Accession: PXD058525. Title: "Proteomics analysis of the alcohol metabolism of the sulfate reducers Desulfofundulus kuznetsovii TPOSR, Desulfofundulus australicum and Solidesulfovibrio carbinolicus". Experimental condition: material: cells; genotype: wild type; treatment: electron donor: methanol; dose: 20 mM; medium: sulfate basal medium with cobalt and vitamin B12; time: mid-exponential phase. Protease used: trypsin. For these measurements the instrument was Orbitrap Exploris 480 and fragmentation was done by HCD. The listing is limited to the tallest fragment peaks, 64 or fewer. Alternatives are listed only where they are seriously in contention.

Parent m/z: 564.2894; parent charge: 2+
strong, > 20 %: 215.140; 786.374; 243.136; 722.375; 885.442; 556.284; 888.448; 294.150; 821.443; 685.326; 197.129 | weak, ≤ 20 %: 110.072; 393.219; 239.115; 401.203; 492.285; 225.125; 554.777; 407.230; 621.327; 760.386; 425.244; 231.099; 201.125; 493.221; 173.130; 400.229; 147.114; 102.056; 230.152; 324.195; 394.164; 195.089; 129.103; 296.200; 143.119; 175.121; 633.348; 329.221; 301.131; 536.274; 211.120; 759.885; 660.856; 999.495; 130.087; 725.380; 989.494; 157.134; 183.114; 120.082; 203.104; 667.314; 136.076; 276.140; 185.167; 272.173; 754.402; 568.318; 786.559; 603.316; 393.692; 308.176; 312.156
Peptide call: ELVTEYVM(ox)K
How sure: very high
Molecular formula: C50H82N10O17S | Precursor mass error: +5.5 ppm | Matched intensity: 70% | Bond coverage: 7 of 8 | Protein: NADP oxidoreductase (C3Y92_00830, A0A4P6HJ93) | Position in protein: 101-109 | Precursor neutral mass: 1126.564 Da | Order not shown by the fragments: E1-L2
Peak assignments: 102.056 = a1, 129.103 = y1-H2O, 130.087 = y1-NH3, 136.076 = immonium Y, 147.114 = y1, 173.130 = internal VT-CO, 183.114 = internal VT-H2O, 201.125 = internal VT, 203.104 = internal TE-CO, 215.140 = a2, 225.125 = b2-H2O, 230.152 = y2-CH4SO, 231.099 = internal TE, 243.136 = b2, 276.140 = y2-H2O, 294.150 = y2, 324.195 = b3-H2O, 329.221 = y3-CH4SO, 393.219 = y3, 393.692 = y6²⁺, 394.164 = internal TEY, 425.244 = b4-H2O, 492.285 = y4-CH4SO, 556.284 = y4, 621.327 = y5-CH4SO, 667.314 = y5-H2O, 685.326 = y5, 722.375 = y6-CH4SO, 786.374 = y6, 821.443 = y7-CH4SO, 885.442 = y7